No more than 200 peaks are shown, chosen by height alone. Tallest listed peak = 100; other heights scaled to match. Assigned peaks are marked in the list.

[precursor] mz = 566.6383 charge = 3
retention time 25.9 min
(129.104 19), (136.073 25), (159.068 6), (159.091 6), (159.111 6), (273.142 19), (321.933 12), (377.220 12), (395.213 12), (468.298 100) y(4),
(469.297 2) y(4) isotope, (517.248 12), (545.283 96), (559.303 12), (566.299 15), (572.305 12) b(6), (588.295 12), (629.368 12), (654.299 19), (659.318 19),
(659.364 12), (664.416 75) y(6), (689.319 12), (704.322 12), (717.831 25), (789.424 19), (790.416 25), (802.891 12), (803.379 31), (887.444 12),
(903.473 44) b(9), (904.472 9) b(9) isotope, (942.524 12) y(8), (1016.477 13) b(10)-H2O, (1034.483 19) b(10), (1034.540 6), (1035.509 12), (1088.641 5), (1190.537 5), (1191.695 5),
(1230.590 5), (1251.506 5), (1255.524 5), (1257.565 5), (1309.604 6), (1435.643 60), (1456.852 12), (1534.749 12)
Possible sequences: {"DKGTGISPFMPVPVPR": 0.90}
Modifications: none | Chemical formula: C77H124N20O21S | Calculated monoisotopic mass: 1696.8971 Da | Precursor error: -2.3 ppm | Intensity explained: 31% | Backbone bonds with an ion: 5 of 15 | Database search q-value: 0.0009 | Residues whose order the peaks leave open: D1-I6, S7-P8, P11-V12, P13-R16

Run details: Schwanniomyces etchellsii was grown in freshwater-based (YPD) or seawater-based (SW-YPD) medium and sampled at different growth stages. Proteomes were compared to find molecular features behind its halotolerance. Conditions of this sample: organism: Schwanniomyces etchellsii; strain: CECT 11406; material: yeast cells. The proteins had been digested by trypsin. The peptides were measured on TripleTOF 6600+.